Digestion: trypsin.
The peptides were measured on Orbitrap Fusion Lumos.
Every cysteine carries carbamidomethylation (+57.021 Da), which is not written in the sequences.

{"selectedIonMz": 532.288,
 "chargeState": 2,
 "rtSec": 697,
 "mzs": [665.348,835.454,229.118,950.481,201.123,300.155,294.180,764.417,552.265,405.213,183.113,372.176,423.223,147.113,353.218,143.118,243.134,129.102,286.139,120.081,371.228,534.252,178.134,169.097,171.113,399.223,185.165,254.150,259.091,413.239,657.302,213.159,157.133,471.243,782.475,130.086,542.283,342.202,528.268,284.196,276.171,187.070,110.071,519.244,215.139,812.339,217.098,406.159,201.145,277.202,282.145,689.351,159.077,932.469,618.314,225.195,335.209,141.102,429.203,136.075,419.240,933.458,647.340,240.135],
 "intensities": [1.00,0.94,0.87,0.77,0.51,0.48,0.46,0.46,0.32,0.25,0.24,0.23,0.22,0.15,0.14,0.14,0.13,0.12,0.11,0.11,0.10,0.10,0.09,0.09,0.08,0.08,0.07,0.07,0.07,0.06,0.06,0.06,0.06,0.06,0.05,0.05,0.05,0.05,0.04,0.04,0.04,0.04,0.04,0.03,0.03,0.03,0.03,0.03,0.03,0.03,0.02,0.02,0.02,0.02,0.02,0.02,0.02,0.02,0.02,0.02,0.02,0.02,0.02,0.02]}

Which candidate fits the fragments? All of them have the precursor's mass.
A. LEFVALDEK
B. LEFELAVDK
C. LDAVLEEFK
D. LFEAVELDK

LDAVLEEFK, choice C.

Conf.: 0.99
Annotation: 147.11 y1 +K, 294.18 y2 +F, 423.22 y3 +E, 552.27 y4 +E, 665.35 y5 +L, 764.42 y6 +V, 835.45 y7 +A, 950.48 y8 +D, 229.12 b2 +LD, 300.16 b3 +A, 399.22 b4 +V, 129.10 y1-H2O, 130.09 y1-NH3, 276.17 y2-H2O, 405.21 y3-H2O, 534.25 y4-H2O, 647.34 y5-H2O, 932.47 y8-H2O, 933.46 y8-NH3, 282.15 b3-H2O, 201.12 a2, 371.23 a4, 143.12 int AV-CO, 159.08 int DA-CO, 171.11 int AV, 185.17 int VL-CO, 187.07 int DA, 213.16 int VL, 215.14 int LE-CO, 243.13 int LE, 259.09 int EE, 284.20 int AVL, 286.14 int DAV, 342.20 int VLE, 372.18 int LEE, 406.16 int EEF, 413.24 int AVLE, 471.24 int VLEE, 519.24 int LEEF, 120.08 F immonium